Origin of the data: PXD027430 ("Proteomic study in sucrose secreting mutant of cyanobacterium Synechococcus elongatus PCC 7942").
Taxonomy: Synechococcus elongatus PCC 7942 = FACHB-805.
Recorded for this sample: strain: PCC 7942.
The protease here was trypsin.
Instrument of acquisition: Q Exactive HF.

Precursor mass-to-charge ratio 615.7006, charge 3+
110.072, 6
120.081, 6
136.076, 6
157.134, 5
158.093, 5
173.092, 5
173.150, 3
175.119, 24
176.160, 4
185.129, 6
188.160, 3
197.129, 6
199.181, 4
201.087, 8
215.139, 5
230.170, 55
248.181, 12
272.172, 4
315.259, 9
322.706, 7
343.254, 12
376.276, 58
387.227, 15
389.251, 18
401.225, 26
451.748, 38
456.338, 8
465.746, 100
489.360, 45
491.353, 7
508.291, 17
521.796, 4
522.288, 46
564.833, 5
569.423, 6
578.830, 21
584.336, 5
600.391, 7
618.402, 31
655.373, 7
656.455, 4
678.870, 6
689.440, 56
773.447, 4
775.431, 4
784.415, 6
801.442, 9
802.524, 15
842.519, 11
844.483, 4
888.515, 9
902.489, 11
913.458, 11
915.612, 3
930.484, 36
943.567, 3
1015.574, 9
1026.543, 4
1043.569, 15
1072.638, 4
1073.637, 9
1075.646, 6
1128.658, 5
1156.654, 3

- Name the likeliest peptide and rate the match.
  [TMT6plex]-RSQAEELLAELK[TMT6plex] [very strong]

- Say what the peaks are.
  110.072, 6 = unassigned
120.081, 6 = unassigned
136.076, 6 = unassigned
157.134, 5 = internal LA-CO
158.093, 5 = unassigned
173.092, 5 = internal AE-CO
173.150, 3 = unassigned
175.119, 24 = unassigned
176.160, 4 = unassigned
185.129, 6 = internal LA
188.160, 3 = unassigned
197.129, 6 = unassigned
199.181, 4 = unassigned
201.087, 8 = internal AE
215.139, 5 = unassigned
230.170, 55 = cleaved tag
248.181, 12 = unassigned
272.172, 4 = unassigned
315.259, 9 = unassigned
322.706, 7 = unassigned
343.254, 12 = unassigned
376.276, 58 = y_1
387.227, 15 = unassigned
389.251, 18 = unassigned
401.225, 26 = b_5++
451.748, 38 = unassigned
456.338, 8 = unassigned
465.746, 100 = b_6++
489.360, 45 = y_2
491.353, 7 = unassigned
508.291, 17 = unassigned
521.796, 4 = unassigned
522.288, 46 = b_7++
564.833, 5 = unassigned
569.423, 6 = unassigned
578.830, 21 = b_8++
584.336, 5 = b_3-NH3
600.391, 7 = y_3-H2O
618.402, 31 = y_3
655.373, 7 = b_4-NH3
656.455, 4 = unassigned
678.870, 6 = b_10++
689.440, 56 = y_4
773.447, 4 = a_5
775.431, 4 = unassigned
784.415, 6 = b_5-NH3
801.442, 9 = b_5
802.524, 15 = y_5
842.519, 11 = unassigned
844.483, 4 = unassigned
888.515, 9 = unassigned
902.489, 11 = a_6
913.458, 11 = b_6-NH3
915.612, 3 = y_6
930.484, 36 = b_6
943.567, 3 = unassigned
1015.574, 9 = a_7
1026.543, 4 = b_7-NH3
1043.569, 15 = b_7
1072.638, 4 = unassigned
1073.637, 9 = unassigned
1075.646, 6 = unassigned
1128.658, 5 = a_8
1156.654, 3 = b_8
Likely interfering peptide: [TMT6plex]-ILLSADTLR (2+), giving y_1 175.119, y_3 389.251, b_2 456.338, b_3 569.423, b_4 656.455, y_7 775.431, b_6 842.519, y_8 888.515, b_7 943.567